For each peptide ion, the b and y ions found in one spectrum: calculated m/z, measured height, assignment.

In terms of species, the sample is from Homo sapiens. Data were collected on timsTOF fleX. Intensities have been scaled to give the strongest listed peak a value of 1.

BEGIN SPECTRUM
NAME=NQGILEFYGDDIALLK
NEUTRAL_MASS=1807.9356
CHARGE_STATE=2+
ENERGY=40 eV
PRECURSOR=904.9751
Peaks
(243.109 0.979) b2, (260.197 0.774) y2, (373.281 0.591) y3, (413.214 0.667) b4, (526.298 0.527) b5, (655.341 0.882) b6
(787.456 1.000) y7, (844.477 0.860) y8, (1007.541 0.774) y9, (1022.494 0.882) b9, (1154.609 0.850) y10, (1283.652 0.495) y11
(1396.736 0.484) y12
END SPECTRUM

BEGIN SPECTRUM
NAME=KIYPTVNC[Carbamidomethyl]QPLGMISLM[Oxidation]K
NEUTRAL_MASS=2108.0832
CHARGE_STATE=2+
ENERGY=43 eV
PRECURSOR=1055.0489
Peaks
(405.250 0.889) b3, (494.264 0.691) y4, (607.348 0.667) y5, (702.419 1.000) b6, (795.410 0.876) y7, (1005.547 0.864) y9
(1407.679 0.395) y12, (1607.795 0.766) y14, (1615.833 0.531) b14
END SPECTRUM

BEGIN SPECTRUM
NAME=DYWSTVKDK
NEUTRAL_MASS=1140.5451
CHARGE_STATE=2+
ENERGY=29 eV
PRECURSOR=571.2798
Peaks
(262.140 0.527) y2, (390.235 0.401) y3, (465.177 0.181) b3, (489.303 0.275) y4, (552.209 0.352) b4, (590.351 0.517) y5
(653.257 0.137) b5, (677.383 1.000) y6, (752.325 0.198) b6, (863.462 0.539) y7, (995.447 0.291) b8
END SPECTRUM

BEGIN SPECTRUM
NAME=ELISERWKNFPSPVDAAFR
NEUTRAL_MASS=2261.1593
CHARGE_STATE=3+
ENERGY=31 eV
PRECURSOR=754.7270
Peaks
(356.218 0.751) b3, (393.224 0.303) y3, (464.262 0.497) y4, (480.251 0.442) y9++, (572.293 0.255) b5, (578.809 0.558) b9++
(579.289 0.303) y5, (652.343 0.540) b10++, (700.870 0.436) b11++, (744.386 0.636) b12++, (775.410 0.461) y7, (845.944 0.594) y14++
(862.442 0.315) y8, (914.473 0.158) b7, (953.982 0.345) y16++, (959.495 0.073) y9, (1010.524 0.545) y17++, (1106.563 1.000) y10
(1156.611 0.370) b9, (1303.679 0.412) b10
END SPECTRUM